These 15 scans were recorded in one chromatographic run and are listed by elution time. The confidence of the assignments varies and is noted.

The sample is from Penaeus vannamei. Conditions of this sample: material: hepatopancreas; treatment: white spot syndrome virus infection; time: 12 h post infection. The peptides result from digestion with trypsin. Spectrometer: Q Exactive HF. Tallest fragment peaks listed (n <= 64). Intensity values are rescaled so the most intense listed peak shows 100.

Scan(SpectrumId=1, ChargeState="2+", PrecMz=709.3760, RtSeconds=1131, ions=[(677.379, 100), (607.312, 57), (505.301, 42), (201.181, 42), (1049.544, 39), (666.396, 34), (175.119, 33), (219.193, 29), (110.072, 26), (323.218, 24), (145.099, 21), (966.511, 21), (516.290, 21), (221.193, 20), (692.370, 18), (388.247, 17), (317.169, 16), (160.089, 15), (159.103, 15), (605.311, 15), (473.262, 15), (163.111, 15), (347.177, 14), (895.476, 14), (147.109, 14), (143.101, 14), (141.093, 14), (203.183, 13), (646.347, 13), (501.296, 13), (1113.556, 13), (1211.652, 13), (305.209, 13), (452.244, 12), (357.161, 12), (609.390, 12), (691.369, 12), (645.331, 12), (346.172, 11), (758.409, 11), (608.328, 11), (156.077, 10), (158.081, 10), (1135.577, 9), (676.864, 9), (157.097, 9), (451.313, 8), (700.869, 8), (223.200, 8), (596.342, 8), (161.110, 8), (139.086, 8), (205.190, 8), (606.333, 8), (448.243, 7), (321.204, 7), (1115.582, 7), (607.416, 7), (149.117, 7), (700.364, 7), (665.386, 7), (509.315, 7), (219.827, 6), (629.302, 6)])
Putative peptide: [+304.2054]-M[+15.9949]AHIEGAVNR
Confidence: 99%
Intensity explained: 26%
Ion assignments: 677.38 prec-CH4SO^2, 175.12 y1, 110.07 Imm-H, 966.51 y9, 516.29 y5, 895.48 y8, 452.24 b1, 645.33 y6, 758.41 y7, 700.87 prec-NH3^2, 596.34 b3-CH4SO, 448.24 y8^2

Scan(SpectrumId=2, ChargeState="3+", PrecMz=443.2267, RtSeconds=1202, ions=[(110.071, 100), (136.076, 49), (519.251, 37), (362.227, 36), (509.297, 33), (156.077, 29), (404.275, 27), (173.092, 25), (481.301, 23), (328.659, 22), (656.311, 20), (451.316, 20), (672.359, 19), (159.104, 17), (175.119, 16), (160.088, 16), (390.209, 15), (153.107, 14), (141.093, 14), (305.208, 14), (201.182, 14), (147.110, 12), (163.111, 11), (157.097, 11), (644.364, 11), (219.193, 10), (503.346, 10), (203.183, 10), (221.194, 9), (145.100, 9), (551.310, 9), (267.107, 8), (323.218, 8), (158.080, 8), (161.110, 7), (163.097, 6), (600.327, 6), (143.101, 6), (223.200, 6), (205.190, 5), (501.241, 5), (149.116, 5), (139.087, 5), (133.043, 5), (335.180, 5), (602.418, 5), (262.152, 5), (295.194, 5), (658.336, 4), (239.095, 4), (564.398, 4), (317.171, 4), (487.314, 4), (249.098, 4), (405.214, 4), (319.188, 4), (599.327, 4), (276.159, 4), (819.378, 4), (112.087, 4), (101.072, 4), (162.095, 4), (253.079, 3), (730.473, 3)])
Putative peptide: [+304.2054]-GFYHEQSR
Confidence: 99%
Intensity explained: 46%
Ion assignments: 110.07 Imm-H, 136.08 Imm-Y, 519.25 y4, 509.30 b2, 481.30 a2, 328.66 y5^2, 656.31 y5, 672.36 b3, 175.12 y1, 390.21 y3, 644.36 a3, 267.11 int(HE), 501.24 y4-H2O, 262.15 y2, 249.10 int(HE-H2O), 405.21 b4^2, 819.38 y6, 112.09 Imm-R-NH3, 101.07 Imm-Q

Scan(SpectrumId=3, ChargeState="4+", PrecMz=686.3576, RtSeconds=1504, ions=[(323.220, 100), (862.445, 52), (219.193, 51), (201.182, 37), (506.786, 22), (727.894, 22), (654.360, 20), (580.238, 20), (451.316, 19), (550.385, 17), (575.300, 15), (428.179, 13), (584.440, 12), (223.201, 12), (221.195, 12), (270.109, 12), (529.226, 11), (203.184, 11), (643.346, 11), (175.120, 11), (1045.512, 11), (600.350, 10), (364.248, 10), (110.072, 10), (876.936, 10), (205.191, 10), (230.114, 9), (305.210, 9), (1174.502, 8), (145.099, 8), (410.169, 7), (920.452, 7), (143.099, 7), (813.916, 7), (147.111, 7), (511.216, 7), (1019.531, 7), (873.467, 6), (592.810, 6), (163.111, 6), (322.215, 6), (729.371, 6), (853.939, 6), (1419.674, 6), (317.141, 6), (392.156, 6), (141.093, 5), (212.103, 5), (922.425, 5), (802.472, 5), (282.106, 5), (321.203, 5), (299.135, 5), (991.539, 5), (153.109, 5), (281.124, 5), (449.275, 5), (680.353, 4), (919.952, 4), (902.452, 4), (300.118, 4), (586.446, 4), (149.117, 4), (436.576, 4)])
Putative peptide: [+304.2054]-Q[-17.0265]STQTSVPGDFPHRDHDVK[+304.2054]
Confidence: 20%
Other candidates: [+304.2054]-QSTQ[-17.0265]TSVPGDFPHRDHDVK[+304.2054] (20%)
The peaks do not settle the modification site.
Ion assignments, taking the likeliest candidate: 862.45 y12^2, 727.89 y9^2, 654.36 y8^2, 451.32 y1, 550.39 y2, 575.30 y12^3, 270.11 int(PGD), 110.07 Imm-H, 813.92 y11^2, 1019.53 b7, 853.94 y12-NH3^2, 802.47 y4, 991.54 a7, 902.45 b6-H2O, 436.58 y8^3

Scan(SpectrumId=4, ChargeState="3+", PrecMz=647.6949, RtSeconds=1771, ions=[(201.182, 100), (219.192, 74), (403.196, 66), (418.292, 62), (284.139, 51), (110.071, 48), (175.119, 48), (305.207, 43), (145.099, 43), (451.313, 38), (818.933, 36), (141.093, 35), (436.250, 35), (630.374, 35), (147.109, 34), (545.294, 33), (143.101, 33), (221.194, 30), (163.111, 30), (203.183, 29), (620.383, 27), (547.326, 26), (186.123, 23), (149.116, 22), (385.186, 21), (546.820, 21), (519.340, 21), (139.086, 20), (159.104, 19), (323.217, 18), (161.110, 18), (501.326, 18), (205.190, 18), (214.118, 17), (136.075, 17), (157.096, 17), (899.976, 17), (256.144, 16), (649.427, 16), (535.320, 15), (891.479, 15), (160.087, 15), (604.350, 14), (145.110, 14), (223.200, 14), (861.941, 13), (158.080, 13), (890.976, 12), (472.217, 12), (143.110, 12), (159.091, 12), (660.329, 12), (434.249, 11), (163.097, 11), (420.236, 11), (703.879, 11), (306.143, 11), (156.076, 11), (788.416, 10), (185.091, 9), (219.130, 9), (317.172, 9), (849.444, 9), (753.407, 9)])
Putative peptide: [+304.2054]-MVQADK[+304.2054]LENER
Confidence: 60%
Ion assignments: 175.12 y1, 436.25 b1, 547.33 y6^2 13C, 546.82 y6^2, 535.32 b2, 660.33 y5, 703.88 y9^2, 849.44 b5, 753.41 y10^2

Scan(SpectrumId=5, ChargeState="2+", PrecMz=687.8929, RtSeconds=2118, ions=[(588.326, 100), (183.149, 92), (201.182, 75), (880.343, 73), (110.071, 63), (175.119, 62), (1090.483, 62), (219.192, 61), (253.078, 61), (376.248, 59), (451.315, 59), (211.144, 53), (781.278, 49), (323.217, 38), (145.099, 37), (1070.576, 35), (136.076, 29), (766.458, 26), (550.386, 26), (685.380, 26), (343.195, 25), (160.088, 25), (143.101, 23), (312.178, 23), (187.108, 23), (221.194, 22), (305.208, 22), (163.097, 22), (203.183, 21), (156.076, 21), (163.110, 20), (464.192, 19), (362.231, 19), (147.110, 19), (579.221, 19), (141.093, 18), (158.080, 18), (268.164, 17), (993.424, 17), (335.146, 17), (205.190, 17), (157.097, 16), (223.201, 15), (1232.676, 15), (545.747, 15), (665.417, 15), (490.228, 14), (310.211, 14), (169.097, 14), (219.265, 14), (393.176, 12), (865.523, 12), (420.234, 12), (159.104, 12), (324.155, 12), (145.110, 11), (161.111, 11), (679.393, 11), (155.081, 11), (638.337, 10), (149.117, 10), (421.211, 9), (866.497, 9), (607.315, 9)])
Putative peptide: [+304.2054]-GFAVAAIEHR
Confidence: 40%
Other candidates: [+304.2054]-APSVGAAGERR (5%)
Another sequence also explains some of the peaks.
Ion assignments, taking the likeliest candidate: 110.07 Imm-H, 175.12 y1, 312.18 y2, 362.23 b1, 679.39 prec-NH3^2, 866.50 y8

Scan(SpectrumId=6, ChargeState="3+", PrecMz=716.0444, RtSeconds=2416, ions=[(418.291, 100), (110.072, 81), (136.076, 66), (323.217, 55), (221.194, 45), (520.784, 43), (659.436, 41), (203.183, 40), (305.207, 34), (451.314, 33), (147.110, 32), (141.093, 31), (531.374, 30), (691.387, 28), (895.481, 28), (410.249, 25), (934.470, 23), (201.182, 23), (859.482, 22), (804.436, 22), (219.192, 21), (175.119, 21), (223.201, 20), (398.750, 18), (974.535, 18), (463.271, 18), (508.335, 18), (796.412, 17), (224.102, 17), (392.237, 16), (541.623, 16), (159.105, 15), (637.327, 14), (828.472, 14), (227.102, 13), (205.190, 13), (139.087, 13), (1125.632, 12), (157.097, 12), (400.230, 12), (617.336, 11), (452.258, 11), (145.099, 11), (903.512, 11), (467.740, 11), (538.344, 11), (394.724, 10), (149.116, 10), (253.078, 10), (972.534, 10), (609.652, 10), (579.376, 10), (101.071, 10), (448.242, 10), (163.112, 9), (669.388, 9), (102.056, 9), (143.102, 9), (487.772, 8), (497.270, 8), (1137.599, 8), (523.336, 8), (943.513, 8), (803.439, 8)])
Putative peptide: [+304.2054]-GDSLQEIVSSSC[+57.0215]AGK[+304.2054]
Confidence: 45%
Ion assignments: 451.31 y1, 934.47 b6, 508.34 y2, 579.38 y3, 101.07 Imm-Q, 448.24 y6-H2O^2, 102.06 Imm-E

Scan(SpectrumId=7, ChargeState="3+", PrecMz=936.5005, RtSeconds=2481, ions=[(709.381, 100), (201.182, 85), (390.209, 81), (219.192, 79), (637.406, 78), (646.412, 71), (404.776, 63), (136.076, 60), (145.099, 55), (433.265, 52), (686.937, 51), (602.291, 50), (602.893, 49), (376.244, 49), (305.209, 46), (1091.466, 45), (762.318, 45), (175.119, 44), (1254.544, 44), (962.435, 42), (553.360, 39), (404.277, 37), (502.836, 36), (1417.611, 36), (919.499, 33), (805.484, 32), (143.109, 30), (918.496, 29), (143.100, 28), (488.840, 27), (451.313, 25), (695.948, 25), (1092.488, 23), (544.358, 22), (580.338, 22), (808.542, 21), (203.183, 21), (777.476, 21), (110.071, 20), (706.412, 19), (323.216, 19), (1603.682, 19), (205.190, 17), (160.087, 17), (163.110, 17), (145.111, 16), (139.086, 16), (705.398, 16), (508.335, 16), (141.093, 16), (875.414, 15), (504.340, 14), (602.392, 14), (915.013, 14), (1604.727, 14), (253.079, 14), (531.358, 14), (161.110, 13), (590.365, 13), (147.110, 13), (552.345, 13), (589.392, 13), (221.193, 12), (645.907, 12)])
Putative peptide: [+304.2054]-AK[+304.2054]PVTVSVYYESLC[+57.0215]PDSQR
Confidence: 99%
Intensity explained: 51%
Ion assignments: 390.21 y3, 637.41 b7-H2O^2, 646.41 b7^2, 404.78 b2^2, 136.08 Imm-Y, 686.94 b8-H2O^2, 602.29 y5, 602.89 b6^2, 376.24 b1, 305.21 whole tag, 1091.47 y9, 762.32 y6, 175.12 y1, 1254.54 y10, 962.44 y8, 553.36 b5^2, 502.84 b4^2, 1417.61 y11, 695.95 b8^2, 544.36 b5-H2O^2, 808.54 b2, 777.48 b9^2, 1603.68 y13, 875.41 y7, 915.01 b11-NH3^2

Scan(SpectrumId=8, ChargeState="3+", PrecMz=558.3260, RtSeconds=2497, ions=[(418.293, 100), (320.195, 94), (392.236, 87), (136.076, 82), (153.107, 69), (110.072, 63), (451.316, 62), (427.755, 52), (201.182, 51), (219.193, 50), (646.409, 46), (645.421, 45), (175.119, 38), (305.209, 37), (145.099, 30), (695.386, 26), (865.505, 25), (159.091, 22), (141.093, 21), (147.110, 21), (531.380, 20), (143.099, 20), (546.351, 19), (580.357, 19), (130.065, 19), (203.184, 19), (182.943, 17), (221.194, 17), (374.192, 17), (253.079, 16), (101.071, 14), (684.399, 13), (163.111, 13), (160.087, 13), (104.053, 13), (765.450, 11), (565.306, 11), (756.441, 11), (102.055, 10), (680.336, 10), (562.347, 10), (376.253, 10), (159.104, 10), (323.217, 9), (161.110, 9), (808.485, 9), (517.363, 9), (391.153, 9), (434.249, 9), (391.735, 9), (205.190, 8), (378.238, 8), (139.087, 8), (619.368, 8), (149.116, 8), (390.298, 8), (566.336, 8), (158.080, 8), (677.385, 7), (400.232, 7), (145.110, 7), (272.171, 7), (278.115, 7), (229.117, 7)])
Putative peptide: [+304.2054]-LINYGLN[+0.9840]EK[+304.2054]
Confidence: 98%
Intensity explained: 30%
Ion assignments: 418.29 b1, 136.08 Imm-Y, 451.32 y1, 645.42 b3, 305.21 whole tag, 695.39 y3, 865.51 b5, 531.38 b2, 580.36 y2, 102.06 Imm-E, 562.35 y2-H2O, 808.49 b4, 390.30 a1

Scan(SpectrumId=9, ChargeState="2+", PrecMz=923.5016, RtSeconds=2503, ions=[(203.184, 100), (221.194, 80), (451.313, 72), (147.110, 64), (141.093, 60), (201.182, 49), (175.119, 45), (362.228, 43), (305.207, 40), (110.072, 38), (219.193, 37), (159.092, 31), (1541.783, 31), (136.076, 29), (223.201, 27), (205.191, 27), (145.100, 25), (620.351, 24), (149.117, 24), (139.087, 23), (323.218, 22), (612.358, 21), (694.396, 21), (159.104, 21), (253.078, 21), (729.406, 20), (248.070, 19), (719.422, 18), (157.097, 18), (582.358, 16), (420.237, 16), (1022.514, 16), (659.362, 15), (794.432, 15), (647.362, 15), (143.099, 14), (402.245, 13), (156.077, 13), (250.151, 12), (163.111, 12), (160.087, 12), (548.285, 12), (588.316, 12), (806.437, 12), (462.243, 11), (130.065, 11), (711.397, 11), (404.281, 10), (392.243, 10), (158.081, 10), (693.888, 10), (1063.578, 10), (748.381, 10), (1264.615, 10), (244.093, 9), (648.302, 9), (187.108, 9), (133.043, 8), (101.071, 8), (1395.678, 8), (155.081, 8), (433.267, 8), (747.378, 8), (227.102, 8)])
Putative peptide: [+304.2054]-GPEAFSEIEMK[+304.2054]
Confidence: 85%
Intensity explained: 15%
Ion assignments: 451.31 y1, 362.23 b1, 582.36 y2, 1022.51 b7, 659.36 b4, 588.32 b3, 806.44 b5, 711.40 y3, 1264.62 b9, 1395.68 b10

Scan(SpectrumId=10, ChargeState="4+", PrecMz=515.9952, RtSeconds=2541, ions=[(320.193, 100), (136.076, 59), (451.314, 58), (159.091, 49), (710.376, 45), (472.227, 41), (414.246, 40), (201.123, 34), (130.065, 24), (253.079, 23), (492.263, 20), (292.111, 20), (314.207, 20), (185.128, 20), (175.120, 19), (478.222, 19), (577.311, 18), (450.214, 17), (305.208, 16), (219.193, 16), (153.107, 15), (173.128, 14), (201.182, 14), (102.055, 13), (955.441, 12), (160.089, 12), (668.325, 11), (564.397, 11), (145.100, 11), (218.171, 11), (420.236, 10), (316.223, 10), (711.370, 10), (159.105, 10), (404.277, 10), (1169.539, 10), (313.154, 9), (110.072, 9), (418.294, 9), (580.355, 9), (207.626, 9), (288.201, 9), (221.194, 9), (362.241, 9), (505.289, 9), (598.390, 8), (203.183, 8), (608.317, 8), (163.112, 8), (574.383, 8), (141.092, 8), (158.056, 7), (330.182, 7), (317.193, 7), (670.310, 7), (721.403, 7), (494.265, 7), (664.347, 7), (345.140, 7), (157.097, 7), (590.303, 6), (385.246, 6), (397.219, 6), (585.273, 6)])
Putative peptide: RHNFDGLDVDWEYPAAR
Confidence: 90%
Intensity explained: 27%
Ion assignments: 136.08 Imm-Y, 159.09 Imm-W, 414.25 y4, 175.12 y1, 478.22 b8^2, 577.31 y5, 102.06 Imm-E, 955.44 b8, 1169.54 b10, 110.07 Imm-H, 207.63 y4^2, 317.19 y3, 670.31 b5, 397.22 y4-NH3, 585.27 b10^2

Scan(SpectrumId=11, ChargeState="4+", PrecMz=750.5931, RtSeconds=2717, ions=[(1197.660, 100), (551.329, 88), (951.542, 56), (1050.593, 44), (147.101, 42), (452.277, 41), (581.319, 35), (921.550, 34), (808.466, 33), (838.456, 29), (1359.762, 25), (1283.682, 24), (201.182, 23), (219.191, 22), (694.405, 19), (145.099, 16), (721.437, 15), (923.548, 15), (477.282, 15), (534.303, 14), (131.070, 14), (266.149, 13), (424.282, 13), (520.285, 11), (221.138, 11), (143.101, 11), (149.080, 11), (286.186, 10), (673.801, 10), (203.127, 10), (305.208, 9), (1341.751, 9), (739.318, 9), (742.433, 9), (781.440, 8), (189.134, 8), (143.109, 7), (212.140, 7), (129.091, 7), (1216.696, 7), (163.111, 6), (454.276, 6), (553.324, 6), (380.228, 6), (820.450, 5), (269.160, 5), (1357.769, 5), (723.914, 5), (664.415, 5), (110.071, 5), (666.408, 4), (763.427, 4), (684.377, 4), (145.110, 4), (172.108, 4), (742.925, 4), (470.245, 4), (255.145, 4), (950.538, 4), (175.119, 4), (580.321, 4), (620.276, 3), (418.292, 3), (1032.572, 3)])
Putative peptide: unassigned

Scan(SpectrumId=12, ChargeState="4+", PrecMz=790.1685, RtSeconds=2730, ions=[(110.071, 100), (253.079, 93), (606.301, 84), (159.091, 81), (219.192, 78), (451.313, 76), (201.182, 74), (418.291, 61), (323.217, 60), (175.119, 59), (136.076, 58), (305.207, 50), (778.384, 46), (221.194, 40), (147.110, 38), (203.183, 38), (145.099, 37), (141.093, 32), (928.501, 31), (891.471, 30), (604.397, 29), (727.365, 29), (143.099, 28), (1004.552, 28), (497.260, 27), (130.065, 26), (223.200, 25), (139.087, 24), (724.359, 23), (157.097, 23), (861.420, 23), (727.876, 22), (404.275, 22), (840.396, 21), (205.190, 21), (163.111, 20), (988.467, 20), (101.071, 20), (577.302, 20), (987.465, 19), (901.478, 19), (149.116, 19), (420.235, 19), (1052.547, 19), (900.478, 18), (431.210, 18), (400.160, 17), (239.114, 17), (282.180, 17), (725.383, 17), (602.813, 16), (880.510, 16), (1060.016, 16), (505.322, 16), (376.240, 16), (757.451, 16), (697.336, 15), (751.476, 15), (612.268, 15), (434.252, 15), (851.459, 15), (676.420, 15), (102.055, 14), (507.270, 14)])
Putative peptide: [+304.2054]-Q[+0.9840]GDPHGK[+304.2054]FDLPPGVLEHFETATR
Confidence: 90%
Intensity explained: 21%
Ion assignments: 110.07 Imm-H, 606.30 b3, 175.12 y1, 727.37 y13^2, 724.36 y6, 861.42 y7, 577.30 y5, 901.48 b11^2, 431.21 y7^2, 434.25 b1, 851.46 y20^3, 102.06 Imm-E

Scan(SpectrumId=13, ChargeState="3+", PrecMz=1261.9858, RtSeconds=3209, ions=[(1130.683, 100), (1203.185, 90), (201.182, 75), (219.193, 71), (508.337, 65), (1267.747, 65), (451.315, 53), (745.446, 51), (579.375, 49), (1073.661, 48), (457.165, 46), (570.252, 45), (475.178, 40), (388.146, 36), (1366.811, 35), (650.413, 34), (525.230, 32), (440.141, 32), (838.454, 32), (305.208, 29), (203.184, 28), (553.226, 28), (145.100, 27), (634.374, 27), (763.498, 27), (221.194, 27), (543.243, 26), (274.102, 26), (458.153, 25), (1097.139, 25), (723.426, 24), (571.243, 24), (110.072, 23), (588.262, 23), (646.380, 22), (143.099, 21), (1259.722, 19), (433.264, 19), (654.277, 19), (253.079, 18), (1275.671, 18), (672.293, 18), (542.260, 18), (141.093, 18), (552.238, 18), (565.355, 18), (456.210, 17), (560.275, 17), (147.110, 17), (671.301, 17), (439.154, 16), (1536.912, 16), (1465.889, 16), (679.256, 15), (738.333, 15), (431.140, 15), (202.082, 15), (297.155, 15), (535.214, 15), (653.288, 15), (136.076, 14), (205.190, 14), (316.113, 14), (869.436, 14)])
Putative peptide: TGDNSITFDDAELPDAGAGSTVLAVVHGPGGVLAAGK[+304.2054]
Confidence: 99%
Intensity explained: 54%
Ion assignments: 1130.68 y10, 1203.19 y24^2, 508.34 y2, 1267.75 y11, 451.32 y1, 579.38 y3, 1073.66 y9, 457.17 b5-H2O, 570.25 b6-H2O, 475.18 b5, 388.15 b4, 1366.81 y12, 650.41 y4, 634.37 y11^2, 763.50 y5, 274.10 b3, 458.15 b5-NH3, 1097.14 y22^2, 571.24 b6-NH3, 110.07 Imm-H, 588.26 b6, 1259.72 y25^2, 671.30 b7-H2O, 1536.91 y14, 1465.89 y13, 431.14 int(DDAE), 202.08 int(NS), 316.11 int(DAE)

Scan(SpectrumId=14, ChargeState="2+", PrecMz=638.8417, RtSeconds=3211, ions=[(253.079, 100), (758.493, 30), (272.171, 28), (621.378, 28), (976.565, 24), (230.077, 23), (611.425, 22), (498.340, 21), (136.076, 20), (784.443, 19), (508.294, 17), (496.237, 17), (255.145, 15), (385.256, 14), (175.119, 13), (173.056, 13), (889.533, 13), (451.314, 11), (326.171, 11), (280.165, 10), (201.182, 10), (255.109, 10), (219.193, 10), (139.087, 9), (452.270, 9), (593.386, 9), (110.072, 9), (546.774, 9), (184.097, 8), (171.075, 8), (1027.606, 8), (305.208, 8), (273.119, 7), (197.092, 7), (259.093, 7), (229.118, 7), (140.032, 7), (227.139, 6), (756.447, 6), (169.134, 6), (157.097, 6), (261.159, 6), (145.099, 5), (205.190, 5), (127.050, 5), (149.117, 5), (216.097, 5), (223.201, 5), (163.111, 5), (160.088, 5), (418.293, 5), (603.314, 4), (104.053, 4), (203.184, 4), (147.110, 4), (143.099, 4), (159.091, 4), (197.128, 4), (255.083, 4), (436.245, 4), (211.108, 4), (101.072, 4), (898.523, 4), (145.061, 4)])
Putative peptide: GDGASMFILLPR
Confidence: 99%
Intensity explained: 32%
Ion assignments: 758.49 y6, 272.17 y2, 976.57 y8, 230.08 b3, 611.43 y5, 498.34 y4, 255.15 y2-NH3, 385.26 y3, 175.12 y1, 173.06 b2, 889.53 y7, 216.10 int(GAS), 104.05 Imm-M, 145.06 a2

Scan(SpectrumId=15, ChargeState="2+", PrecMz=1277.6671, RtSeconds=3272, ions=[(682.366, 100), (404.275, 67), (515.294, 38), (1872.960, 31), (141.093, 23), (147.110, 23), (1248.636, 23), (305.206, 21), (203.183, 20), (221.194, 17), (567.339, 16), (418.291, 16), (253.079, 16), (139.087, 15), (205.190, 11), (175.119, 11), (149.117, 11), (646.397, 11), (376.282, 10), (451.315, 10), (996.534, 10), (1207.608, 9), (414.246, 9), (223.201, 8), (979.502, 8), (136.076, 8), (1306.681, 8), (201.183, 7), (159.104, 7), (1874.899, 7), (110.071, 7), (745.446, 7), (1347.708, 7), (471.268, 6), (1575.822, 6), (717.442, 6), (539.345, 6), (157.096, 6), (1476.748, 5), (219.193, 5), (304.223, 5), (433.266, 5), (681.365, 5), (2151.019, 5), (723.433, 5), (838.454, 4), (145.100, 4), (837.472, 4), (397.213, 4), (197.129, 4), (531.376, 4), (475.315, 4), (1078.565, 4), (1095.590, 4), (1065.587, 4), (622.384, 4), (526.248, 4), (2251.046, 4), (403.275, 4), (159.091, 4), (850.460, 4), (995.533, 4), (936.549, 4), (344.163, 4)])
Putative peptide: [+304.2054]-VYDPAEVEVPFFVQDTPAAR
Confidence: 99%
Intensity explained: 53%
Ion assignments: 682.37 b3, 404.28 b1, 515.29 y5, 1872.96 y17, 1248.64 y11, 567.34 b2, 175.12 y1, 376.28 a1, 1207.61 b8, 414.25 y4, 979.50 b6, 136.08 Imm-Y, 1306.68 b9, 1347.71 y12, 1575.82 y14, 539.35 a2, 1476.75 y13, 2151.02 y19, 397.21 y4-NH3, 197.13 int(VP), 1078.57 b7, 526.25 int(PAEVE), 850.46 b5